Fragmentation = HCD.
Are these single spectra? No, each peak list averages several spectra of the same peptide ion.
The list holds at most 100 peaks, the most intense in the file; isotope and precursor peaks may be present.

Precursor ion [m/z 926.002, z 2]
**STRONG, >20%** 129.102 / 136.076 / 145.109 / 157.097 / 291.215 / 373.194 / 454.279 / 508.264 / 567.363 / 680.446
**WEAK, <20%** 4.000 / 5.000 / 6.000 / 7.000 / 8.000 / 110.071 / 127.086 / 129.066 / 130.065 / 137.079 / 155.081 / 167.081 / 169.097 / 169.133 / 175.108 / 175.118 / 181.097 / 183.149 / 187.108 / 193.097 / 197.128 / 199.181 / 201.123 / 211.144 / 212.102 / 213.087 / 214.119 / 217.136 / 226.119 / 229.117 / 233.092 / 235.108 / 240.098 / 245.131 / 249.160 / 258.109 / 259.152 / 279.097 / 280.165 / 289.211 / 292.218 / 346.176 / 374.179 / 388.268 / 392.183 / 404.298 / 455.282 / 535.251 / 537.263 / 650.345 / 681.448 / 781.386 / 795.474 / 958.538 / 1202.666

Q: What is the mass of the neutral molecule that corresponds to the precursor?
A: It comes to 1849.989 Da, via (m/z − 1.00728) × 2.

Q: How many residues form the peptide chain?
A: A total of 12 residues.

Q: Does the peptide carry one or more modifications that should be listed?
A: Yes. On the peptide: an iTRAQ 4-plex tag on the N-terminus and an iTRAQ 4-plex tag on K12.

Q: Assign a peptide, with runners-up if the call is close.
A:
1) (+144.10)-NNYIMLYDLLYK(+144.10)	99%

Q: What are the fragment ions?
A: Y immonium (136.076) | Y immonium iso1 (137.079) | whole tag (145.109) | internal DL-CO (201.123) | internal IM-CO (217.136) | internal DL (229.117) | internal IM (245.131) | b(1)+ (259.152) | internal YD (279.097) | y(1)+ (291.215) | y(1)+ iso1 (292.218) | b(2)+ (373.194) | internal LYD (392.183) | y(2)+ (454.279) | y(2)+ iso1 (455.282) | a(3)+ (508.264) | y(3)+ (567.363) | y(4)+ (680.446) | y(4)+ iso1 (681.448) | y(5)+ (795.474) | y(6)+ (958.538) | y(8)+ (1202.666)

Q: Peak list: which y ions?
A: y1, y2, y3, y4, y5, y6 and y8.

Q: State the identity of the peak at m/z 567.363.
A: For m/z 567.363, the assignment is y(3)+: the last 3 residues (LYK), charge 1+.